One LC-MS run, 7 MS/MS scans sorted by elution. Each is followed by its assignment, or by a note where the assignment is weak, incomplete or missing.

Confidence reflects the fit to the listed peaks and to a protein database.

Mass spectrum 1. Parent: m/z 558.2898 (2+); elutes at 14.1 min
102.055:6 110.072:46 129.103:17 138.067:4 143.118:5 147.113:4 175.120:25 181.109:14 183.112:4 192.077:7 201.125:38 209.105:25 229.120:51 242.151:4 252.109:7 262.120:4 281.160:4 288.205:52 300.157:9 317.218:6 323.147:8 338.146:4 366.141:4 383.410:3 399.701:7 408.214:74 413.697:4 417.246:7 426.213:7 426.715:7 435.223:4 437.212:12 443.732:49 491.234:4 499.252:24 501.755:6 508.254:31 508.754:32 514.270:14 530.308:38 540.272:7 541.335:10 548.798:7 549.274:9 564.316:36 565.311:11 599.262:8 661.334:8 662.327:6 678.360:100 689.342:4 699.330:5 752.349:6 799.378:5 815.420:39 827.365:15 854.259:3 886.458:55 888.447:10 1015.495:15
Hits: {"VEAHNFEIR selected as M+1": "99%"}
Modified residues: none
Theoretical neutral mass: 1113.5567 Da
Share of listed intensity explained: 79%
Source protein: Protein translocase subunit SecA (secA, A0A4P6HRF0)
Assignments:
immonium E	102.055
immonium H	110.072
y1	175.120
int(AH-CO)	181.109
a2	201.125
int(AH)	209.105
b2	229.120
int(HN)	252.109
int(NF)	262.120
y2	288.205
b3	300.157
int(AHN)	323.147
int(EAH)	338.146
y6-NH3^2+	399.701
y6^2+	408.214
y3	417.246
y7-NH3^2+	435.223
b4	437.212
y7^2+	443.732
y8-H2O^2+	499.252
y8^2+	508.254
y8^2+ isotope	508.754
p-NH3^2+	549.274
y4	564.316
y5-NH3	661.334
y5	678.360
a7	799.378
y6	815.420
b7	827.365
y7	886.458
y8	1015.495

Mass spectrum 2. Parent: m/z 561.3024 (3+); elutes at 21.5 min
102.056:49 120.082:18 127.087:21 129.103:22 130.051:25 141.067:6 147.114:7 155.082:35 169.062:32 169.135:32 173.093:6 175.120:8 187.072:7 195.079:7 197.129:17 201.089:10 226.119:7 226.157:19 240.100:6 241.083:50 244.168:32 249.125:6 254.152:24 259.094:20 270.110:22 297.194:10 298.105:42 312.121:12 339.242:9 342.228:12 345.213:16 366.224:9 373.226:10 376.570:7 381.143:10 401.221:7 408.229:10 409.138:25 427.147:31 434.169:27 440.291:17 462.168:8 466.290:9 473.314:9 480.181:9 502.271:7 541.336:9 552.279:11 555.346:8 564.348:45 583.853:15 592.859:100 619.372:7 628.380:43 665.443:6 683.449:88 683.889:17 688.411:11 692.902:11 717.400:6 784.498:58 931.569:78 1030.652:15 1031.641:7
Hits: {"EGEE(-h2o)AGPVFTPIKTPK": "60%", "EGE(-h2o)EAGPVFTPIKTPK": "25%"}
Source protein: Heterodisulfide reductase subunit A (C3Y92_17695, A0A4P6HU23)
Assignments, taking the likeliest candidate:
a1	102.056
immonium F	120.082
int(GP-CO)	127.087
y1-H2O	129.103
y1	147.114
int(GP)	155.082
b2-H2O	169.062
int(PV-CO)	169.135
b2	187.072
int(PV)	197.129
int(AGP)	226.119
y2-H2O	226.157
int(E(-h2o)AG)	240.100
int(EE(-h2o))	241.083
y2	244.168
int(FT)	249.125
int(GPV)	254.152
b3-H2O	298.105
int(EE(-h2o)A)	312.121
int(PIK)	339.242
y6^2+	342.228
y3	345.213
int(GPVF)	401.221
b4-H2O	409.138
b4	427.147
int(TPIK)	440.291
y8^2+	466.290
y4	473.314
b5-H2O	480.181
y10-H2O^2+	555.346
y10^2+	564.348
y11-H2O^2+	583.853
y11^2+	592.859
y12-H2O^2+	619.372
y12^2+	628.380
y6-H2O	665.443
y6	683.449
y13^2+	683.889
y7	784.498
y8	931.569

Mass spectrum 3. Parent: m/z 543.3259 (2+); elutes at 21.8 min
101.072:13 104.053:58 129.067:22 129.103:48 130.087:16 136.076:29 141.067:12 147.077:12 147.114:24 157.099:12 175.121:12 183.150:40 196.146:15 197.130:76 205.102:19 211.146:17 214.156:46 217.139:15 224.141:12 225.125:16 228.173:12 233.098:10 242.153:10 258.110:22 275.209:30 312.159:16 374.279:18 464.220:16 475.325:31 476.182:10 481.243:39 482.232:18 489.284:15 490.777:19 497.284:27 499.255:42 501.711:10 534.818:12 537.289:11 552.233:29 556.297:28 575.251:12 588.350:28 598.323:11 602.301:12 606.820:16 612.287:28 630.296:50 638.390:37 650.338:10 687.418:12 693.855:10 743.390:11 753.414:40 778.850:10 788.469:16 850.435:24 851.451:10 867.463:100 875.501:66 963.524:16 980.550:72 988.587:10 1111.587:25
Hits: {"PLSTVVLGSGR": "90%"}
Modified residues: none
Theoretical neutral mass: 1084.6241 Da
Share of listed intensity explained: 14%
Source protein: Cell shape-determining protein MreB (mreB, A0A4P6HS81)
Termini: one end was not made by the enzyme
Assignments:
y1	175.121
a2	183.150
b2	211.146
y5	489.284
y6	588.350
y7	687.418
y8	788.469
y9	875.501
y10	988.587

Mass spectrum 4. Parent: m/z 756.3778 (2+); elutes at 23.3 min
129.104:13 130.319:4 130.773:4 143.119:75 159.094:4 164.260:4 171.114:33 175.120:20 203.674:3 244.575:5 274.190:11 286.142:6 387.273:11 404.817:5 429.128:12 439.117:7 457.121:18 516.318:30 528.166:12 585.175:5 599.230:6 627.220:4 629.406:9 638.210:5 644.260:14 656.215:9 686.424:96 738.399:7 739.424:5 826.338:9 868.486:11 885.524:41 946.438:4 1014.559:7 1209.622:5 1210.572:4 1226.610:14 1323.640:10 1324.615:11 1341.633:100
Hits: {"AVDD(-h2o)DEQAGIEIVR": "45%", "AVDDD(-h2o)EQAGIEIVR": "45%"}
Source protein: Chaperonin GroEL (groL, A0A4V0YRB5)
Assignments, taking the likeliest candidate:
a2	143.119
b2	171.114
y1	175.120
y2	274.190
b3	286.142
y3	387.273
int(DD(-h2o)DE)	457.121
y4	516.318
a6	599.230
b6	627.220
y5	629.406
y6	686.424
b8	826.338
y8-NH3	868.486
y8	885.524
y9	1014.559
y11	1226.610
y12-H2O	1323.640
y12-NH3	1324.615
y12	1341.633

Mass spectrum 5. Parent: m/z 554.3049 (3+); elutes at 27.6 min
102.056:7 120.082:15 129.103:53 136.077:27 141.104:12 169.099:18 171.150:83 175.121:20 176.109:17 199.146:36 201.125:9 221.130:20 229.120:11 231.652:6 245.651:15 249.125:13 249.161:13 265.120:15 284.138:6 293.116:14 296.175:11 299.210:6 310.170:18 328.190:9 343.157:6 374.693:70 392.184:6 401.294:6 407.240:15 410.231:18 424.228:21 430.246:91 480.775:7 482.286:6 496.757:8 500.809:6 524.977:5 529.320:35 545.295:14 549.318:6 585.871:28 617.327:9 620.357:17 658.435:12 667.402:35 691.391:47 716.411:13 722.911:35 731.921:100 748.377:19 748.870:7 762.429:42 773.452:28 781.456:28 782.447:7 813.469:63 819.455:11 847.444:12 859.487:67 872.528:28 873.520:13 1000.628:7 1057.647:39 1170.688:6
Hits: {"RVPHEEVPWELLR selected as M+1": "90%"}
Modified residues: none
Theoretical neutral mass: 1658.8893 Da
Share of listed intensity explained: 21%
Source protein: 4-alpha-glucanotransferase (malQ, A0A4P6HLQ4)
Assignments:
immonium E	102.056
b2-NH3^2+	120.082
y1	175.121
b4^2+	245.651
b5^2+	310.170
b6^2+	374.693
y3	401.294
y6^2+	407.240
b7^2+	424.228
y5	716.411
b6	748.377
y6	813.469
a7	819.455
b7	847.444

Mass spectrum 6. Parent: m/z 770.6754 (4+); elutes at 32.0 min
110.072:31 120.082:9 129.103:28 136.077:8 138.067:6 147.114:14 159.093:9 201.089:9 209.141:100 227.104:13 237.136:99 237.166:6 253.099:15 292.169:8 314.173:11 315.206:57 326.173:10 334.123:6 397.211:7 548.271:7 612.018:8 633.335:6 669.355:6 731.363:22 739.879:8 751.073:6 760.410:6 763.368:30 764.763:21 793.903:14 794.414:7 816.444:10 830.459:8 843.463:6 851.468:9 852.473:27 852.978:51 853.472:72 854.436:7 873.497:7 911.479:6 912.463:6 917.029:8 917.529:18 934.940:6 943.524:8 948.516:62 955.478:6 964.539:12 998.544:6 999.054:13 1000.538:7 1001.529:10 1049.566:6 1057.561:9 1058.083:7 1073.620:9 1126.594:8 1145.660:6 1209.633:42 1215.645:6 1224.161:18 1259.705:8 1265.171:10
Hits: {"HVPEVAPVHLDAALEQDLAGAKQQFVPAK selected as M+1": "50%"}
Assignments:
immonium H	110.072
immonium F	120.082
y1-H2O	129.103
y1	147.114
a2	209.141
b2	237.136
int(ALE)	314.173
y3	315.206
int(VPE)	326.173
int(PEVA)	397.211
b6	633.335
b19^3+	669.355
b9-H2O	948.516
y19^2+	1000.538
y10	1073.620

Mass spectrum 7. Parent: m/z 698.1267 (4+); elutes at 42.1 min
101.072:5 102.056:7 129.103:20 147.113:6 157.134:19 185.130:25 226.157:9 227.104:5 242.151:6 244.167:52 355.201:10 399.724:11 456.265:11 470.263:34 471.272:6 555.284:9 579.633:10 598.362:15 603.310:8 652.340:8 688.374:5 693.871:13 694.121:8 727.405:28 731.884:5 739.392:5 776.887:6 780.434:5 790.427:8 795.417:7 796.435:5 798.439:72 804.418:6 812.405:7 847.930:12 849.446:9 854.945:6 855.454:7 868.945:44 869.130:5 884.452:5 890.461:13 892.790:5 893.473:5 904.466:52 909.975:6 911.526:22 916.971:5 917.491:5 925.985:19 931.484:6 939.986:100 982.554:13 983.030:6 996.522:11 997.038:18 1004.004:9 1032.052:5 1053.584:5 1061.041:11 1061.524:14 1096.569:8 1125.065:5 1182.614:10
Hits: {"IALQNSSSVAGLLLTTEAAIAEKPEPK and a potassium ion in place of a proton (+37.956 Da), position not fixed by the fragments": "90%"}
Source protein: Chaperonin GroEL (groL, A0A4V0YRB5)
Assignments:
immonium Q	101.072
immonium E	102.056
y1-H2O	129.103
y1	147.113
a2	157.134
b2	185.130
y2-H2O	226.157
int(PE)	227.104
int(LQ)	242.151
y2	244.167
y3-H2O	355.201
y7^2+	399.724
y8^2+	456.265
y4	470.263
y5	598.362
p-NH3^4+	693.871
p-NH3^4+ isotope	694.121
y6	727.405
y7-H2O	780.434
y7	798.439
y25^3+	869.130
y26^3+	892.790
y17^2+	909.975
y8	911.526
y9	982.554
y10	1053.584
y23^2+	1182.614

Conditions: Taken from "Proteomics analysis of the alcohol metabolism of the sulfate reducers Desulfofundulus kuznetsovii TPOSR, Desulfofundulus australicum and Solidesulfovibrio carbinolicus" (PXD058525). Sample conditions: material: cells; genotype: wild type; treatment: electron donor: ethanol; dose: 20 mM; medium: sulfate basal medium with cobalt and vitamin B12; time: mid-exponential phase. The protease used was trypsin. Instrument = Orbitrap Exploris 480; fragmentation = HCD.